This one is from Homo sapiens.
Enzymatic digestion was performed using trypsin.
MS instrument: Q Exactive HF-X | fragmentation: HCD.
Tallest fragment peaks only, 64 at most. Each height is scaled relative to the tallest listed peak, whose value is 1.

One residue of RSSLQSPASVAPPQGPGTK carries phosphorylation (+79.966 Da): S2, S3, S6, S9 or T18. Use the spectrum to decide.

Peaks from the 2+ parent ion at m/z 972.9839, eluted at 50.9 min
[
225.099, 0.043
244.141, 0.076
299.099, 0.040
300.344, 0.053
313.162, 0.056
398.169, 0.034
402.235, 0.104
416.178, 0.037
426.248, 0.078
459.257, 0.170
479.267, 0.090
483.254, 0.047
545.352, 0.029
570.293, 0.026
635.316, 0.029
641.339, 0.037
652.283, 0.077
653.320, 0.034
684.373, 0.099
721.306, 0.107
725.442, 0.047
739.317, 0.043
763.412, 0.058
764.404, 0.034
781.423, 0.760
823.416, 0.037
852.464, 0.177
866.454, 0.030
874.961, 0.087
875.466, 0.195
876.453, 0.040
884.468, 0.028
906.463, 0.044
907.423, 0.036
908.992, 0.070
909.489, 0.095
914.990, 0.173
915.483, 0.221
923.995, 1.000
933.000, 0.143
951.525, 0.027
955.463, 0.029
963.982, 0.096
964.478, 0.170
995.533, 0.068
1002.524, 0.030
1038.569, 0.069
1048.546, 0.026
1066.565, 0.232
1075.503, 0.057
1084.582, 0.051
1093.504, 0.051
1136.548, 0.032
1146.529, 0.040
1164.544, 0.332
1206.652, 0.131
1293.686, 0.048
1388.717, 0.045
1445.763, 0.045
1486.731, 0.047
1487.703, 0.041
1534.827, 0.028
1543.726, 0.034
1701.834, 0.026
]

ion(s): b2 at 244.141 and y17 at 1701.834 | fits: S3 | does not fit: S2. Agreement with b5 at 652.283, y14 at 1293.686 and y16 at 1534.827 is found for S3 but not for S6. Ion(s) b5 at 652.283, y11 at 1038.569 and y13 at 1206.652: match for S3, no match for S9. Site = S3; peptide = RSS(+79.97)LQSPASVAPPQGPGTK.

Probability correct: 90%
Alternative assignments: RS(+79.97)SLQSPASVAPPQGPGTK 10%
Fragment matches under the best match:
402.235: y4
459.257: y5 +G
684.373: y7 +PQ
781.423: y8 +P
852.464: y9 +A
951.525: y10 +V
1038.569: y11 +S
1206.652: y13 +PA
1293.686: y14 +S
1534.827: y16 +LQ
1701.834: y17 +S(+79.97)
244.141: b2 +RS
652.283: b5 +S(+79.97)LQ
739.317: b6 +S
1093.504: b10
1164.544: b11 +A
1543.726: b15
570.293: y6-NH3
763.412: y8-H2O
764.404: y8-NH3
313.162: b3-H3PO4
426.248: b4-H3PO4
641.339: b6-H3PO4
721.306: b6-H2O
995.533: b10-H3PO4
1075.503: b10-H2O
1066.565: b11-H3PO4
1146.529: b11-H2O
1445.763: b15-H3PO4
1136.548: a11
923.995: p-H3PO4 2+
963.982: p-H2O 2+
964.478: p-NH3 2+